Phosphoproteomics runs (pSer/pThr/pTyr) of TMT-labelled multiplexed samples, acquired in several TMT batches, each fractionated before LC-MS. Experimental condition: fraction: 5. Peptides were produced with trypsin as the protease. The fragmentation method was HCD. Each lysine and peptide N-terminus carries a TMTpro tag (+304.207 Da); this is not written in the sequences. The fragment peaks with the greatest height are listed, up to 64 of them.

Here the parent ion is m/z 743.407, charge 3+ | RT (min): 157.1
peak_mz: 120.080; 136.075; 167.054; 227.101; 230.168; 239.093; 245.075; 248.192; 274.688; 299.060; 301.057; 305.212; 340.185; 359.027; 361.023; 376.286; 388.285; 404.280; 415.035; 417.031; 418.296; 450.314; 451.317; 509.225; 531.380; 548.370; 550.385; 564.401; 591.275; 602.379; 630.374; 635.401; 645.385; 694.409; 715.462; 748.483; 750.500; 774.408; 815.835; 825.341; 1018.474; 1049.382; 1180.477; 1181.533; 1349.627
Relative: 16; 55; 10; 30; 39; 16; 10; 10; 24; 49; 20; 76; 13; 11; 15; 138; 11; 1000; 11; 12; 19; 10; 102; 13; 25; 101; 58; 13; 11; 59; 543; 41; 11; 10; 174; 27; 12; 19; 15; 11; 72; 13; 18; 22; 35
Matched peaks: [(451.317, "y1"), (548.370, "y2"), (305.212, "tag ion"), (1018.474, "b5"), (136.075, "imm Y"), (635.401, "y3"), (1349.627, "b8-18"), (748.483, "y4"), (531.380, "b2"), (274.688, "y2^2"), (1181.533, "b6"), (774.408, "b3"), (418.296, "b1")]
Potential peptides: {"LIY[+79.9663]EDYVSILSPK": "99%"}
Mods: phosphorylation on Y3; Calculated monoisotopic mass: 2227.2038 Da; Share of listed intensity explained: 21%; Backbone bonds with an ion: 9 of 12; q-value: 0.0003